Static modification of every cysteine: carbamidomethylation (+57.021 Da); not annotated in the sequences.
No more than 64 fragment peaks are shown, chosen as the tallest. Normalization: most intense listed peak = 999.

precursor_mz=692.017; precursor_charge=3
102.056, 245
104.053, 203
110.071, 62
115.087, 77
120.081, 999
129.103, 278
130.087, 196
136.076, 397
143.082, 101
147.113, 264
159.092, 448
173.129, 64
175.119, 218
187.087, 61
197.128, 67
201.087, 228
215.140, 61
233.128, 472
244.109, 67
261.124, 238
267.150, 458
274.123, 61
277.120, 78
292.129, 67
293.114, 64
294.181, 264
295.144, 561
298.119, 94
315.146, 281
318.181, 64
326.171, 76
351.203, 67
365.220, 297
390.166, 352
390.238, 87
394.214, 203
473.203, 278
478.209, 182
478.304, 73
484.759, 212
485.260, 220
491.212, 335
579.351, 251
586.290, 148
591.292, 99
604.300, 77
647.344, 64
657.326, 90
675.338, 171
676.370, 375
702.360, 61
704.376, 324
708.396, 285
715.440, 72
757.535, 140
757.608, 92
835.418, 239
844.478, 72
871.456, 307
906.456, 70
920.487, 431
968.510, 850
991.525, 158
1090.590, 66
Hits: {"WQYLLMAAEPYETIAFK": "very strong"}
Elemental formula: C100H144N20O26S | Monoisotopic mass: 2073.0281 Da | Explained intensity: 70% | Backbone bonds with an ion: 14 of 16 | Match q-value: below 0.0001 | Protein: Splicing factor 3A subunit 2 (SF3A2, Q15428) | Protein's organism: Homo sapiens | Residues whose order the peaks leave open: W1-Q2, A8-E9
Matched peaks: {"102.056": "E immonium", "104.053": "M immonium", "115.087": "internal-AA-CO", "120.081": "F immonium", "129.103": "y1-H2O", "130.087": "y1-NH3", "136.076": "Y immonium", "143.082": "internal-AA", "147.113": "y1", "159.092": "W immonium", "197.128": "internal-TI-H2O", "201.087": "internal-AE", "215.140": "internal-TI", "233.128": "internal-PY-CO", "261.124": "internal-PY", "274.123": "internal-MAA", "292.129": "internal-QY", "293.114": "internal-YE", "294.181": "y2", "298.119": "b2-NH3", "315.146": "b2", "365.220": "y3", "390.166": "internal-EPY", "390.238": "internal-YLL", "478.209": "b3", "478.304": "y4", "484.759": "y8²⁺", "485.260": "y8²⁺+i", "491.212": "internal-PYET", "579.351": "y5", "591.292": "b4", "604.300": "internal-PYETI", "675.338": "internal-PYETIA", "704.376": "b5", "708.396": "y6", "835.418": "b6", "871.456": "y7", "906.456": "b7", "968.510": "y8"}

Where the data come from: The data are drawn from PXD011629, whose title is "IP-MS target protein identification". Conditions of this sample: material: SDS-PAGE gel band of immunoprecipitate; treatment: immunoprecipitation with monoclonal antibody; extract: antibody pull-down, in-gel digest. Enzyme: trypsin. These are HCD spectra.